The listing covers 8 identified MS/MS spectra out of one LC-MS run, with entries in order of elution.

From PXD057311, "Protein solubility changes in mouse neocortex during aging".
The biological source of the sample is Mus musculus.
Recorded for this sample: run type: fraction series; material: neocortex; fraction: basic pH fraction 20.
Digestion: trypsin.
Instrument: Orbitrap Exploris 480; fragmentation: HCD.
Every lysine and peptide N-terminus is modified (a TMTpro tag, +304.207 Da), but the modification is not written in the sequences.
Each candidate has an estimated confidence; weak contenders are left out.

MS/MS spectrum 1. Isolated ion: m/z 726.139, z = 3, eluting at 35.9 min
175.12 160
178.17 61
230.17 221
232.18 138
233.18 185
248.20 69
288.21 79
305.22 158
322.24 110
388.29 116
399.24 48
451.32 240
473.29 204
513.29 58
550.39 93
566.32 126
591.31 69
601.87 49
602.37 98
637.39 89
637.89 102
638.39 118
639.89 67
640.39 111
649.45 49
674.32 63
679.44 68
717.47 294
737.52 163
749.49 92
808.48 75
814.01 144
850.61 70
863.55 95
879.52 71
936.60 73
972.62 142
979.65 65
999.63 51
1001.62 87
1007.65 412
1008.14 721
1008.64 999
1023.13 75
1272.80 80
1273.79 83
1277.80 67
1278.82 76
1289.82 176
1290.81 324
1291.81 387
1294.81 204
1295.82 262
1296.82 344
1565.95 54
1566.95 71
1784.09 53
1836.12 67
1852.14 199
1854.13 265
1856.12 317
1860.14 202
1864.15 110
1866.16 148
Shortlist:
1. KKQAEEVK - 0.90
Assignments:
175.12 160 ?
178.17 61 ?
230.17 221 ?
232.18 138 ?
233.18 185 ?
248.20 69 ?
288.21 79 ?
305.22 158 cleaved tag
322.24 110 ?
388.29 116 ?
399.24 48 ?
451.32 240 y1
473.29 204 ?
513.29 58 ?
550.39 93 y2
566.32 126 ?
591.31 69 ?
601.87 49 ?
602.37 98 ?
637.39 89 ?
637.89 102 ?
638.39 118 ?
639.89 67 ?
640.39 111 ?
649.45 49 b3²⁺
674.32 63 ?
679.44 68 y3
717.47 294 ?
737.52 163 b1
749.49 92 b5²⁺
808.48 75 y4
814.01 144 b6²⁺
850.61 70 ?
863.55 95 b7²⁺
879.52 71 y5
936.60 73 ?
972.62 142 ?
979.65 65 ?
999.63 51 ?
1001.62 87 ?
1007.65 412 ?
1008.14 721 ?
1008.64 999 ?
1023.13 75 ?
1272.80 80 ?
1273.79 83 ?
1277.80 67 ?
1278.82 76 ?
1289.82 176 ?
1290.81 324 ?
1291.81 387 ?
1294.81 204 ?
1295.82 262 ?
1296.82 344 ?
1565.95 54 ?
1566.95 71 ?
1784.09 53 ?
1836.12 67 ?
1852.14 199 ?
1854.13 265 ?
1856.12 317 ?
1860.14 202 ?
1864.15 110 ?
1866.16 148 ?

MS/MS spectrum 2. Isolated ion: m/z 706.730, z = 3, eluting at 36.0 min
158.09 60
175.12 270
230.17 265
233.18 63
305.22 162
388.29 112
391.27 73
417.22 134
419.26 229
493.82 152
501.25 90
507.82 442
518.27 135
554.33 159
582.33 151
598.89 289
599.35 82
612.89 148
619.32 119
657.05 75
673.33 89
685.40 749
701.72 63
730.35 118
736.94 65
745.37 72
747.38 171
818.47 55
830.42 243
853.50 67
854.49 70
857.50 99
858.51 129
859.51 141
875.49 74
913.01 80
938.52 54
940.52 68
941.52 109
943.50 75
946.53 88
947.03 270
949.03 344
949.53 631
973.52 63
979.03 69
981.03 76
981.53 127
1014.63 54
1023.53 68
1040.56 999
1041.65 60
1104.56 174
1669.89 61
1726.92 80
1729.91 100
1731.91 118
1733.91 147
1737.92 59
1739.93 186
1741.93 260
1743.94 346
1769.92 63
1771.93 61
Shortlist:
1. NYKPIM[Oxidation]QTTGNAR - 0.99
Assignments:
158.09 60 y1-NH3
175.12 270 y1
230.17 265 ?
233.18 63 ?
305.22 162 cleaved tag
388.29 112 ?
391.27 73 a1
417.22 134 y4
419.26 229 b1
493.82 152 ?
501.25 90 y5-NH3
507.82 442 b3²⁺
518.27 135 y5
554.33 159 a2
582.33 151 b2
598.89 289 ?
599.35 82 ?
612.89 148 b5²⁺
619.32 119 y6
657.05 75 ?
673.33 89 ?
685.40 749 parent-CH4SO³⁺
701.72 63 ?
730.35 118 y7-NH3
736.94 65 ?
745.37 72 ?
747.38 171 y7
818.47 55 ?
830.42 243 y8-CH4SO
853.50 67 ?
854.49 70 ?
857.50 99 ?
858.51 129 ?
859.51 141 ?
875.49 74 ?
913.01 80 ?
938.52 54 ?
940.52 68 ?
941.52 109 ?
943.50 75 y9-CH4SO
946.53 88 ?
947.03 270 ?
949.03 344 ?
949.53 631 ?
973.52 63 ?
979.03 69 ?
981.03 76 ?
981.53 127 ?
1014.63 54 b3
1023.53 68 ?
1040.56 999 y10-CH4SO
1041.65 60 ?
1104.56 174 y10
1669.89 61 ?
1726.92 80 ?
1729.91 100 ?
1731.91 118 ?
1733.91 147 ?
1737.92 59 ?
1739.93 186 ?
1741.93 260 ?
1743.94 346 ?
1769.92 63 ?
1771.93 61 ?

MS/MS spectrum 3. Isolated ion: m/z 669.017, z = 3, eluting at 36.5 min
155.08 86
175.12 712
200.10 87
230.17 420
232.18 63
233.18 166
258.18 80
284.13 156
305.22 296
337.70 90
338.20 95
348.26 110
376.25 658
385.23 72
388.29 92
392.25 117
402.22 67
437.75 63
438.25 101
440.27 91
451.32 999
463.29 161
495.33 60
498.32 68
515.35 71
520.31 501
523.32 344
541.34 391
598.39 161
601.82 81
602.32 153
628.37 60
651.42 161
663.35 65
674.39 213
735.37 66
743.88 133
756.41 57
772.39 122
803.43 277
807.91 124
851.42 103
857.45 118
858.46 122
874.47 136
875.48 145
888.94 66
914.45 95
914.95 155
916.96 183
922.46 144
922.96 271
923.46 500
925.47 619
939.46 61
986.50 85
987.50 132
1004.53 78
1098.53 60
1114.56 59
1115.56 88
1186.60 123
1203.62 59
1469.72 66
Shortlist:
1. SAGPGEAQETEELARR - 0.99
Assignments:
155.08 86 ?
175.12 712 y1
200.10 87 ?
230.17 420 ?
232.18 63 ?
233.18 166 ?
258.18 80 y4²⁺
284.13 156 int PGE
305.22 296 cleaved tag
337.70 90 ?
338.20 95 ?
348.26 110 ?
376.25 658 ?
385.23 72 y3-NH3
388.29 92 ?
392.25 117 b1
402.22 67 ?
437.75 63 y7²⁺
438.25 101 ?
440.27 91 ?
451.32 999 ?
463.29 161 b2
495.33 60 ?
498.32 68 y4-NH3
515.35 71 y4
520.31 501 b3
523.32 344 ?
541.34 391 ?
598.39 161 ?
601.82 81 y10²⁺
602.32 153 ?
628.37 60 ?
651.42 161 ?
663.35 65 parent-NH3³⁺
674.39 213 b5
735.37 66 ?
743.88 133 ?
756.41 57 y6-NH3
772.39 122 ?
803.43 277 b6
807.91 124 ?
851.42 103 ?
857.45 118 y7-NH3
858.46 122 y7-NH3 iso1
874.47 136 b7
875.48 145 b7 iso1
888.94 66 ?
914.45 95 ?
914.95 155 ?
916.96 183 ?
922.46 144 ?
922.96 271 ?
923.46 500 ?
925.47 619 ?
939.46 61 ?
986.50 85 y8-NH3
987.50 132 ?
1004.53 78 ?
1098.53 60 ?
1114.56 59 y9-NH3
1115.56 88 ?
1186.60 123 ?
1203.62 59 ?
1469.72 66 ?

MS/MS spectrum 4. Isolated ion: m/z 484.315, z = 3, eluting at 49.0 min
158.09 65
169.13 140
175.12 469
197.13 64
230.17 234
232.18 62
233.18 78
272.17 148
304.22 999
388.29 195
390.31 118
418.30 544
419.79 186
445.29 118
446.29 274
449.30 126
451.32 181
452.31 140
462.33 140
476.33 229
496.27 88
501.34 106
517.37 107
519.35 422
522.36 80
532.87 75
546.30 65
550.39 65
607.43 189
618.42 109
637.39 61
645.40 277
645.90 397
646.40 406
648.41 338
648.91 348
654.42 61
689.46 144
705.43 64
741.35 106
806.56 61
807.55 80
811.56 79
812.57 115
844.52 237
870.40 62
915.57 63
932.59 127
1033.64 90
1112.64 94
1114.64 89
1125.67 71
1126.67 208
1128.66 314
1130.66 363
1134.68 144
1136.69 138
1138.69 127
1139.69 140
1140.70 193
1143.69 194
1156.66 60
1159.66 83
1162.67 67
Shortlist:
1. LTPIDKR - 0.90
Assignments:
158.09 65 y1-NH3
169.13 140 ?
175.12 469 y1
197.13 64 ?
230.17 234 ?
232.18 62 ?
233.18 78 ?
272.17 148 ?
304.22 999 y2²⁺
388.29 195 ?
390.31 118 a1
418.30 544 b1
419.79 186 ?
445.29 118 ?
446.29 274 ?
449.30 126 ?
451.32 181 ?
452.31 140 ?
462.33 140 ?
476.33 229 ?
496.27 88 ?
501.34 106 b2-H2O
517.37 107 ?
519.35 422 b2
522.36 80 ?
532.87 75 ?
546.30 65 ?
550.39 65 ?
607.43 189 y2
618.42 109 ?
637.39 61 ?
645.40 277 ?
645.90 397 ?
646.40 406 ?
648.41 338 ?
648.91 348 ?
654.42 61 ?
689.46 144 ?
705.43 64 y3-NH3
741.35 106 ?
806.56 61 ?
807.55 80 ?
811.56 79 ?
812.57 115 ?
844.52 237 b5
870.40 62 ?
915.57 63 y5-NH3
932.59 127 y5
1033.64 90 y6
1112.64 94 ?
1114.64 89 ?
1125.67 71 ?
1126.67 208 ?
1128.66 314 ?
1130.66 363 ?
1134.68 144 ?
1136.69 138 ?
1138.69 127 ?
1139.69 140 ?
1140.70 193 ?
1143.69 194 ?
1156.66 60 ?
1159.66 83 ?
1162.67 67 ?

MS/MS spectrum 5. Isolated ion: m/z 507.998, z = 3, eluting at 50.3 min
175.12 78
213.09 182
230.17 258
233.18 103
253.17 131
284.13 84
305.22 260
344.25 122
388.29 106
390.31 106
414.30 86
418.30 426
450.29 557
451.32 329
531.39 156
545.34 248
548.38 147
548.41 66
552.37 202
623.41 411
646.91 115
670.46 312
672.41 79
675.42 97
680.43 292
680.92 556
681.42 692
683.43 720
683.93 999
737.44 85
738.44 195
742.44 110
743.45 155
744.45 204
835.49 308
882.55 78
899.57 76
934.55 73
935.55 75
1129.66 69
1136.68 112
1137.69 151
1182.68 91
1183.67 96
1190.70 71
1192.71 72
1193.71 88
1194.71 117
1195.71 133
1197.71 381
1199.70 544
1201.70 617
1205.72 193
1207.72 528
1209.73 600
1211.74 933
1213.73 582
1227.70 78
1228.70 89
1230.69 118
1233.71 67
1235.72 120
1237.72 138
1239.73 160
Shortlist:
1. ILRPDATK - 0.99
Assignments:
175.12 78 ?
213.09 182 ?
230.17 258 ?
233.18 103 ?
253.17 131 ?
284.13 84 int PDA
305.22 260 cleaved tag
344.25 122 b3²⁺
388.29 106 ?
390.31 106 a1
414.30 86 ?
418.30 426 b1
450.29 557 b5²⁺
451.32 329 y1
531.39 156 b2
545.34 248 ?
548.38 147 ?
548.41 66 ?
552.37 202 y2
623.41 411 y3
646.91 115 ?
670.46 312 b3-NH3
672.41 79 ?
675.42 97 ?
680.43 292 ?
680.92 556 ?
681.42 692 ?
683.43 720 ?
683.93 999 ?
737.44 85 ?
738.44 195 y4
742.44 110 ?
743.45 155 ?
744.45 204 ?
835.49 308 y5
882.55 78 b5-NH3
899.57 76 b5
934.55 73 ?
935.55 75 ?
1129.66 69 ?
1136.68 112 ?
1137.69 151 ?
1182.68 91 ?
1183.67 96 ?
1190.70 71 ?
1192.71 72 ?
1193.71 88 ?
1194.71 117 ?
1195.71 133 ?
1197.71 381 ?
1199.70 544 ?
1201.70 617 ?
1205.72 193 ?
1207.72 528 ?
1209.73 600 ?
1211.74 933 ?
1213.73 582 ?
1227.70 78 ?
1228.70 89 ?
1230.69 118 ?
1233.71 67 ?
1235.72 120 ?
1237.72 138 ?
1239.73 160 ?

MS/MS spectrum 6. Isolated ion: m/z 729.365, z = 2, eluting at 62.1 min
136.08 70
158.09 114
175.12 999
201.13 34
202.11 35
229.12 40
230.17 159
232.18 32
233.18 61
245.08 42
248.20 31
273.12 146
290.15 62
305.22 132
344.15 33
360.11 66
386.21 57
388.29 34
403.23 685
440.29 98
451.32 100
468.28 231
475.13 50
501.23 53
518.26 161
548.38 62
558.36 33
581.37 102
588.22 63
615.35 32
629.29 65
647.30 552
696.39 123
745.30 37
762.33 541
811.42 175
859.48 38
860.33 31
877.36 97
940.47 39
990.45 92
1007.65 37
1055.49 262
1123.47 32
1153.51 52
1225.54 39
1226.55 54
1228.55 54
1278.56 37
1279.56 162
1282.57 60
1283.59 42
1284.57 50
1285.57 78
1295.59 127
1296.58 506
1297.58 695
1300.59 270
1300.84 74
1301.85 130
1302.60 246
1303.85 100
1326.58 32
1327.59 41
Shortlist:
1. YIDDEDLDR - 0.99
Assignments:
136.08 70 imm Y
158.09 114 y1-NH3
175.12 999 y1
201.13 34 int ID-CO
202.11 35 ?
229.12 40 int ID
230.17 159 ?
232.18 32 ?
233.18 61 ?
245.08 42 int DE
248.20 31 ?
273.12 146 y2-NH3
290.15 62 y2
305.22 132 cleaved tag
344.15 33 int IDD
360.11 66 int DDE
386.21 57 y3-NH3
388.29 34 ?
403.23 685 y3
440.29 98 a1
451.32 100 ?
468.28 231 b1
475.13 50 int DDED
501.23 53 y4-NH3
518.26 161 y4
548.38 62 ?
558.36 33 ?
581.37 102 b2
588.22 63 ?
615.35 32 ?
629.29 65 y5-H2O
647.30 552 y5
696.39 123 b3
745.30 37 y6-NH3
762.33 541 y6
811.42 175 b4
859.48 38 ?
860.33 31 y7-NH3
877.36 97 y7
940.47 39 b5
990.45 92 y8
1007.65 37 ?
1055.49 262 b6
1123.47 32 ?
1153.51 52 ?
1225.54 39 ?
1226.55 54 ?
1228.55 54 ?
1278.56 37 ?
1279.56 162 ?
1282.57 60 ?
1283.59 42 ?
1284.57 50 ?
1285.57 78 ?
1295.59 127 ?
1296.58 506 ?
1297.58 695 ?
1300.59 270 ?
1300.84 74 ?
1301.85 130 ?
1302.60 246 ?
1303.85 100 ?
1326.58 32 ?
1327.59 41 ?

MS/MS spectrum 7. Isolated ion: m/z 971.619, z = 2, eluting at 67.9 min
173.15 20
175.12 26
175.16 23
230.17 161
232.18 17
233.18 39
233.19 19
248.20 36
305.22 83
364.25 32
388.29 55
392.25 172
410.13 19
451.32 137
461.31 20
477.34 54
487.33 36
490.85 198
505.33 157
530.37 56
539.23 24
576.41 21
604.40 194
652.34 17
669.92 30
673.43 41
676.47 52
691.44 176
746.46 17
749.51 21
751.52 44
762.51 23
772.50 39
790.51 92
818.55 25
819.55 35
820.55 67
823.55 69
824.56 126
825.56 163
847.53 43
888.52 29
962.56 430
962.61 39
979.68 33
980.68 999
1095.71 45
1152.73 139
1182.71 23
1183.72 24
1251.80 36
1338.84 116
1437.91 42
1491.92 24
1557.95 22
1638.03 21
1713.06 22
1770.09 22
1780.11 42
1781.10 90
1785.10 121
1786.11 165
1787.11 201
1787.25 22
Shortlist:
1. SIVSVGDPKK - 0.99
Assignments:
173.15 20 ?
175.12 26 ?
175.16 23 ?
230.17 161 ?
232.18 17 ?
233.18 39 ?
233.19 19 ?
248.20 36 ?
305.22 83 cleaved tag
364.25 32 a1
388.29 55 ?
392.25 172 b1
410.13 19 ?
451.32 137 y1
461.31 20 ?
477.34 54 a2
487.33 36 b2-H2O
490.85 198 ?
505.33 157 b2
530.37 56 int PK
539.23 24 ?
576.41 21 a3
604.40 194 b3
652.34 17 ?
669.92 30 y7²⁺
673.43 41 b4-H2O
676.47 52 ?
691.44 176 b4
746.46 17 b9²⁺
749.51 21 ?
751.52 44 ?
762.51 23 a5
772.50 39 b5-H2O
790.51 92 b5
818.55 25 ?
819.55 35 ?
820.55 67 ?
823.55 69 ?
824.56 126 ?
825.56 163 ?
847.53 43 b6
888.52 29 ?
962.56 430 b7
962.61 39 parent-H2O²⁺
979.68 33 ?
980.68 999 y3
1095.71 45 y4
1152.73 139 y5
1182.71 23 ?
1183.72 24 ?
1251.80 36 y6
1338.84 116 y7
1437.91 42 y8
1491.92 24 b9
1557.95 22 ?
1638.03 21 ?
1713.06 22 ?
1770.09 22 ?
1780.11 42 ?
1781.10 90 ?
1785.10 121 ?
1786.11 165 ?
1787.11 201 ?
1787.25 22 ?

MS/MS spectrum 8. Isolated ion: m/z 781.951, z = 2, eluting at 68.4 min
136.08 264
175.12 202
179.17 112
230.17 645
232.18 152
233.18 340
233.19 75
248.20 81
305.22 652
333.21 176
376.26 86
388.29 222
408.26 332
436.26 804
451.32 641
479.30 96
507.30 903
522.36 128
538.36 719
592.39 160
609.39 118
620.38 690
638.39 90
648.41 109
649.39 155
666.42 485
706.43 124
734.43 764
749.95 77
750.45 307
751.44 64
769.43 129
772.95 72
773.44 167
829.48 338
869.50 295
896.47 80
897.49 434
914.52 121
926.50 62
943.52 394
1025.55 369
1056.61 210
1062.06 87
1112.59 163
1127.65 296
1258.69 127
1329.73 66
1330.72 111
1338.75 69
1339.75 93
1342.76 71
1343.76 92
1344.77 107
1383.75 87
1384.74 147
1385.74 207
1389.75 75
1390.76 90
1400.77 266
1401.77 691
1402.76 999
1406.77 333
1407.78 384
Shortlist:
1. MALNYQSK - 0.99
Assignments:
136.08 264 imm Y
175.12 202 ?
179.17 112 ?
230.17 645 ?
232.18 152 ?
233.18 340 ?
233.19 75 ?
248.20 81 ?
305.22 652 cleaved tag
333.21 176 ?
376.26 86 ?
388.29 222 ?
408.26 332 a1
436.26 804 b1
451.32 641 y1
479.30 96 a2
507.30 903 b2
522.36 128 ?
538.36 719 y2
592.39 160 a3
609.39 118 ?
620.38 690 b3
638.39 90 ?
648.41 109 y3-H2O
649.39 155 y3-NH3
666.42 485 y3
706.43 124 a4
734.43 764 b4
749.95 77 ?
750.45 307 ?
751.44 64 ?
769.43 129 ?
772.95 72 parent-H2O²⁺
773.44 167 parent-NH3²⁺
829.48 338 y4
869.50 295 a5
896.47 80 ?
897.49 434 b5
914.52 121 ?
926.50 62 y5-NH3
943.52 394 y5
1025.55 369 b6
1056.61 210 y6
1062.06 87 ?
1112.59 163 b7
1127.65 296 y7
1258.69 127 ?
1329.73 66 ?
1330.72 111 ?
1338.75 69 ?
1339.75 93 ?
1342.76 71 ?
1343.76 92 ?
1344.77 107 ?
1383.75 87 ?
1384.74 147 ?
1385.74 207 ?
1389.75 75 ?
1390.76 90 ?
1400.77 266 ?
1401.77 691 ?
1402.76 999 ?
1406.77 333 ?
1407.78 384 ?